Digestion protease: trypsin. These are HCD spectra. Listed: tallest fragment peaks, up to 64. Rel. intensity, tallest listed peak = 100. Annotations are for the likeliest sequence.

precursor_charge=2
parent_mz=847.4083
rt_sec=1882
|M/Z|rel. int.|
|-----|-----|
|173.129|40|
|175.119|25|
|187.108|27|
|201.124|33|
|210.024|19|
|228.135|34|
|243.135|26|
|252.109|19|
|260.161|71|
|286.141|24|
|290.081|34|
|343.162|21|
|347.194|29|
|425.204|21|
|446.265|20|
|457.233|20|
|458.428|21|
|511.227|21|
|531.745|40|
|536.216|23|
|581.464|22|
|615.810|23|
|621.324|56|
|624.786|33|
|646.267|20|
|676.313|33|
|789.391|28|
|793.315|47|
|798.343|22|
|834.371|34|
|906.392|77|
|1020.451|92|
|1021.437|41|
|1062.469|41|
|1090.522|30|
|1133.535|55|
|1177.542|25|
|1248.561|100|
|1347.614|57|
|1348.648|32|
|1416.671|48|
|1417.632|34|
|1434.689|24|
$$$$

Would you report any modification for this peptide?
No modification to report.

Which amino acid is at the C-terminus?
Glutamine, Q.

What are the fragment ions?
y2 +LQ (260.16), y3 +S (347.19), y4 +V (446.27), b5 (536.22), b7 +QE (793.32), b8 +L (906.39), b9 +N (1020.45), b10 +L (1133.54), b11 +D (1248.56), b11++ (624.79), b12 +V (1347.61), b13 +S (1434.69), y2-NH3 (243.14), b6-H2O (646.27), b13-H2O (1416.67), b13-NH3 (1417.63), int(SL-CO) (173.13), int(VS) (187.11), int(SL) (201.12), int(LN) (228.14), int(NLD) (343.16)

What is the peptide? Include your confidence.
DAPDHQELNLDVSLQ (confidence 0.99)

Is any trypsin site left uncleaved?
Missed cleavages: none.

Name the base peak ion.
The ion b11 gives the peak at m/z 1248.561; it corresponds to the first 11 residues (DAPDHQELNLD), charge 1+.